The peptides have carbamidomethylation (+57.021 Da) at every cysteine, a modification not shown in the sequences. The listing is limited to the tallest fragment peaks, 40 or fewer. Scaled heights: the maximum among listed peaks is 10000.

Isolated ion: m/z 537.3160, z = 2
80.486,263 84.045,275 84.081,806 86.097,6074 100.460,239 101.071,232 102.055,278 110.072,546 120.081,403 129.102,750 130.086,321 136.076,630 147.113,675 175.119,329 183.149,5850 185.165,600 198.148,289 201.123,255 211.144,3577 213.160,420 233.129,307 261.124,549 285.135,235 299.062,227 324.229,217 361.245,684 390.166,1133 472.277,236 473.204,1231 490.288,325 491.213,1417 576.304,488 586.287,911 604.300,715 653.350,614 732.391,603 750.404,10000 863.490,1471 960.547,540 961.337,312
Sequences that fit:
1. LPIPYETIK: 0.99
Modifications: none
Monoisotopic mass: 1072.6168 Da
Mass error: +0.6 ppm
Matched intensity: 84%
Observed mass: 1072.617 Da
Residues the ladder does not order: T7-I8
Labelled peaks: 750.404 y6+ | 86.097 immonium L/I | 183.149 a2+ | 211.144 b2+ | 863.490 y7+ | 491.213 int(PYET) | 390.166 int(PYE) | 84.081 immonium K-NH3 | 129.102 y1-H2O+ | 604.300 int(PYETI) | 361.245 y3+ | 147.113 y1+ | 136.076 immonium Y | 653.350 y5+ | 732.391 y6-H2O+ | 261.124 int(PY) | 960.547 y8+ | 490.288 y4+ | 130.086 y1-NH3+ | 233.129 int(PY-CO) | 102.055 immonium E | 84.045 immonium E-H2O | 472.277 y4-H2O+ | 324.229 b3+

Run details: The sample is from Schistosoma mansoni. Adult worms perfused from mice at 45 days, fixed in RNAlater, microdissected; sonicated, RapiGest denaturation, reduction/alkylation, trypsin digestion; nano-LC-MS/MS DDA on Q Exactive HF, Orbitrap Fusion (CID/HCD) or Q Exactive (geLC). Experimental condition: material: esophageal fragment; time: adult, 45 days after mouse infection. The protease here was trypsin.